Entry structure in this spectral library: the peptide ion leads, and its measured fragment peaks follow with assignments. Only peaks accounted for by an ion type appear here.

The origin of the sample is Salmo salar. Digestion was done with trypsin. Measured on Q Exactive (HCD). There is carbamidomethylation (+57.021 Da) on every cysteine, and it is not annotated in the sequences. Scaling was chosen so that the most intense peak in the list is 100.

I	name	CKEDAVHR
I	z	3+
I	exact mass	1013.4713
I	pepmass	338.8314
mz;Abundance %;Annotation
110.072;32;immonium H
112.088;7;immonium R-NH3
133.043;16;a1
156.593;56;y2(2+)
157.109;6;y1-H2O
158.092;5;y1-NH3
175.119;76;y1
206.126;21;y3(2+)
241.646;17;y4(2+)
271.124;7;b2-H2O
272.108;11;b2-NH3
289.133;9;b2
294.166;11;y2-H2O
295.152;7;y2-NH3
312.178;100;y2
332.828;7;p-H2O(3+)
333.158;13;p-NH3(3+)
354.676;17;y6-H2O(2+)
411.246;20;y3
482.282;9;y4
533.201;12;b4
604.237;14;b5
Confidence: highly likely